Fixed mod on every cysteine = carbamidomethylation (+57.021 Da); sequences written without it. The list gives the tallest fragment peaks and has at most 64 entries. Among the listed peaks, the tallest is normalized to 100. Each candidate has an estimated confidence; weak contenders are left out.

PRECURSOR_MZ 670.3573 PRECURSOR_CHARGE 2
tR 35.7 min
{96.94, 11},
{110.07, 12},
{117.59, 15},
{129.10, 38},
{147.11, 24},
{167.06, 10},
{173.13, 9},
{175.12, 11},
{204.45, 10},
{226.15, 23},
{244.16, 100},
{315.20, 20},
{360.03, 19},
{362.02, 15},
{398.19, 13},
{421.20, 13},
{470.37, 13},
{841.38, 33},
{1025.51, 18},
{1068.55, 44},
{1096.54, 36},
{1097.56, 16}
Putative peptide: RQSPGWELAAPK
Match confidence: 0.90
Modifications: none; Theoretical neutral mass: 1338.7044 Da; Precursor error: -3.3 ppm; Bonds covered: 4 of 11; Precursor neutral mass: 1338.700 Da
Annotated peaks: 244.16 = y_2, 1068.55 = a_10, 129.10 = y_1-H2O, 1096.54 = b_10, 841.38 = b_7, 147.11 = y_1, 226.15 = y_2-H2O, 315.20 = y_3, 1025.51 = b_9, 421.20 = b_7++

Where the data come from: Derived from Nitrospira moscoviensis. Sample details: run type: fraction series; strain: M-1; genome: NZ_CP011801.1; material: cells; medium: NOB mineral salts medium with nitrite; setting: membrane bioreactor, steady state; extract: soluble protein fraction, high pH reversed-phase fractionated; fraction: high pH fraction 5. Peptides were generated by digestion with trypsin. These spectra were measured on Q Exactive.